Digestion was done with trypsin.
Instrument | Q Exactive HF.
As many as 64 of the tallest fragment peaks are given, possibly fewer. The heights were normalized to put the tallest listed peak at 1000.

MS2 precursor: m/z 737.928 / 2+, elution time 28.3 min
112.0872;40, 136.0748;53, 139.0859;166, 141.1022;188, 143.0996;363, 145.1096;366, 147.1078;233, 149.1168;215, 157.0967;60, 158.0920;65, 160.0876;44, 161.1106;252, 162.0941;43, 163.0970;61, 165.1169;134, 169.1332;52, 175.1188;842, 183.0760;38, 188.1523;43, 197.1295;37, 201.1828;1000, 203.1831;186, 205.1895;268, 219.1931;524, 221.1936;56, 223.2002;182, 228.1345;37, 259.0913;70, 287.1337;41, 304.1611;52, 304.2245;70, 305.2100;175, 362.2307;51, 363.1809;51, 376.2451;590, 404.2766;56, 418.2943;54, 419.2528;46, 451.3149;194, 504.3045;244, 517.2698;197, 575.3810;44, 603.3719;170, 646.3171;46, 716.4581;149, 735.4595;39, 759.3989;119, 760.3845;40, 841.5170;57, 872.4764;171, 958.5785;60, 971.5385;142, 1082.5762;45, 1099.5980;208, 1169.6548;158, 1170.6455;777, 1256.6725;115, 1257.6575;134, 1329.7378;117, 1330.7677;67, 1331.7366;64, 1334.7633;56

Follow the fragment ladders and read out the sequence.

At charge 2+, a precursor m/z of 737.928 gives a neutral mass of 1473.841 Da.

Starting from water plus a proton (19.018), the y series reads from the C-terminus:
y1 175.1188: +156.1010 = R
y2 304.1611: +129.0423 = E
y4 517.2698: +213.1087 = a gap, perhaps G + R, or N + V
y5 646.3171: +129.0473 = E
y6 759.3989: +113.0818 = L/I
y7 872.4764: +113.0775 = L/I
y8 971.5385: +99.0621 = V
y9 1099.5980: +128.0595 = Q
Step from the last y ion to MH+: 375.25 = A with the terminal +304.21

b series (read from the N-terminus; start 1.007, a proton):
b1 376.2451: +375.2378 = A with the terminal +304.21
b2 504.3045: +128.0594 = Q
b3 603.3719: +99.0674 = V
b4 716.4581: +113.0862 = L/I
b6 958.5785: +242.1204 = a gap, perhaps E + L/I, or N + Q

These steps get as far as [iTRAQ8plex]-AQVLLE<213.1087>ER, leaving the gaps open. Read L as L or I.

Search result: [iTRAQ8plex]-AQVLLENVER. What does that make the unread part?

The gap of 213.1087 is NV, calculated 213.111.
The whole peptide comes to 1473.846 Da, against 1473.841 measured.

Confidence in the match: secure, 99%
Peak assignments: y1 at 175.1188, b1 at 376.2451, b2 at 504.3045, y9 at 1099.5980, y4 at 517.2698, tag ion at 305.2100, y7 at 872.4764, b3 at 603.3719, b4 at 716.4581, y8 at 971.5385, y6 at 759.3989, y1-17 at 158.0920, b6 at 958.5785, y2 at 304.1611, y5 at 646.3171, y9-17 at 1082.5762, a3 at 575.3810, y2-17 at 287.1337, immonium R-17 at 112.0872